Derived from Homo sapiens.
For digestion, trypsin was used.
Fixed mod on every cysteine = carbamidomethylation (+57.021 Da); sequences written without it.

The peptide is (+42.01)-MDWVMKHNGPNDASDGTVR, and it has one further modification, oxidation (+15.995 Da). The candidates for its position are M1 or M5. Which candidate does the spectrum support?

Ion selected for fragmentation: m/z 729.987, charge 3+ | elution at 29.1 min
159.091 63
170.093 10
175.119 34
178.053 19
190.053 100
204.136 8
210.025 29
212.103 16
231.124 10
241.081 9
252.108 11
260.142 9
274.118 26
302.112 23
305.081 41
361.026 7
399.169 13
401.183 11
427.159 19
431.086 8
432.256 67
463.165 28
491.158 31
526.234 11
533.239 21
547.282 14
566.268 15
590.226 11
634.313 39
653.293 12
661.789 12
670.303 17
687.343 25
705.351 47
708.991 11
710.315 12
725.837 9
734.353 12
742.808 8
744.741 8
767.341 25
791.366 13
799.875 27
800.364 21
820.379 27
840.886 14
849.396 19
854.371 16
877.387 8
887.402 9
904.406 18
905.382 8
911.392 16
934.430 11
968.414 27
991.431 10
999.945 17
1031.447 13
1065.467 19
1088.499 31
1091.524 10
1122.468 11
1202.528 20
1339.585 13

Take b1 at 190.053, b2 at 305.081 and b3 at 491.158: this evidence fits M1 and not M5. The location is M1: (+42.01)-M(+15.99)DWVMKHNGPNDASDGTVR.

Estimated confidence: 0.99
Matched peaks:
y1 +R 175.119
y4 +GTV 432.256
y5 +D 547.282
y6 +S 634.313
y7 +A 705.351
y8 +D 820.379
y9 +N 934.430
y11 +GP 1088.499
y12 +N 1202.528
y13 +H 1339.585
y13++ 670.303
y14++ +K 734.353
y15++ +M 799.875
y16++ +V 849.396
y18++ +DW 999.945
b1 +(+42.01)-M(+15.99) 190.053
b2 +D 305.081
b3 +W 491.158
b4 +V 590.226
y7-H2O 687.343
y13-NH3++ 661.789
y14-NH3++ 725.837
y16-NH3++ 840.886
b2-CH4SO 241.081
b3-CH4SO 427.159
b7-H2O 968.414
a3 463.165
internal-PN 212.103
internal-HN 252.108
internal-MK 260.142
internal-DW-CO 274.118
internal-DW 302.112
internal-DWV 401.183
imm(W) 159.091
Apparently also in the isolation window: NMGGPYGGGNYGPGGSGGSGGYGGR, charge 3, m/z 730.64; its peaks: y6 566.268, y8 710.315, y9 767.341, y10 854.371, y11 911.392, y13 1065.467